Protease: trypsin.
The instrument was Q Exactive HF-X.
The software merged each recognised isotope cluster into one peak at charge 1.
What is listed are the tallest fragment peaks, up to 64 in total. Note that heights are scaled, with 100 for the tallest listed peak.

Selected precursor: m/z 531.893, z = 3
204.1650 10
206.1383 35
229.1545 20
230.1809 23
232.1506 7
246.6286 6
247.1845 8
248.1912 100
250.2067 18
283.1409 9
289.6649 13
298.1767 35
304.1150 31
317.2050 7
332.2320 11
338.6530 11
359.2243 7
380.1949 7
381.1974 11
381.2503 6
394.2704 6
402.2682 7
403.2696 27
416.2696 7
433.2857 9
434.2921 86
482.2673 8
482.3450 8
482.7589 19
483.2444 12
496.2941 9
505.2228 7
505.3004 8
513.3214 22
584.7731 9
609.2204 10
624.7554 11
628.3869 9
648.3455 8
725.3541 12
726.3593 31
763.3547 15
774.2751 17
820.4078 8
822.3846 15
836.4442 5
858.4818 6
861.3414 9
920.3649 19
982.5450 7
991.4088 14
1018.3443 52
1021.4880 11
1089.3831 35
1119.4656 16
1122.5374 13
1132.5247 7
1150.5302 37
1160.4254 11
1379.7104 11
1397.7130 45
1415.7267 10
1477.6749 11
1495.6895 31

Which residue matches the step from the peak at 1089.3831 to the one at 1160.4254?
With a residue mass of 71.0371, alanine (A) matches the gap of 71.0423.

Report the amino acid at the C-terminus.
K = lysine.

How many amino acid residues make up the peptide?
The peptide has 13 residues.

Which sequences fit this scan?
{"R(+6.02)R(+6.02)S(+79.97)S(+79.97)DEDAAGEPK(+4.03)": 0.99}

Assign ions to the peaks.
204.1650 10 none
206.1383 35 none
229.1545 20 none
230.1809 23 y2-H2O
232.1506 7 none
246.6286 6 b3(2+)
247.1845 8 none
248.1912 100 y2
250.2067 18 none
283.1409 9 none
289.6649 13 none
298.1767 35 none
304.1150 31 none
317.2050 7 none
332.2320 11 none
338.6530 11 b5-H3PO4(2+)
359.2243 7 y3-H2O
380.1949 7 none
381.1974 11 none
381.2503 6 none
394.2704 6 b3-H3PO4
402.2682 7 none
403.2696 27 none
416.2696 7 none
433.2857 9 none
434.2921 86 none
482.2673 8 none
482.3450 8 none
482.7589 19 none
483.2444 12 none
496.2941 9 none
505.2228 7 none
505.3004 8 none
513.3214 22 none
584.7731 9 none
609.2204 10 b10(2+)
624.7554 11 b11-H3PO4(2+)
628.3869 9 none
648.3455 8 none
725.3541 12 none
726.3593 31 none
763.3547 15 none
774.2751 17 b5
820.4078 8 y8
822.3846 15 none
836.4442 5 none
858.4818 6 none
861.3414 9 none
920.3649 19 b7-H3PO4
982.5450 7 none
991.4088 14 b8-H3PO4
1018.3443 52 b7
1021.4880 11 none
1089.3831 35 b8
1119.4656 16 b10-H3PO4
1122.5374 13 none
1132.5247 7 none
1150.5302 37 none
1160.4254 11 b9
1379.7104 11 none
1397.7130 45 none
1415.7267 10 none
1477.6749 11 none
1495.6895 31 none

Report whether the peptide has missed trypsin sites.
None were missed.

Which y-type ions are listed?
y2 and y8.

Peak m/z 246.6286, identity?
m/z 246.6286 = b3(2+); the first 3 residues (RRS), charge 2+.

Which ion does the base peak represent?
The ion observed at m/z 248.1912 is y2. It represents the last 2 residues (PK), charge 1+.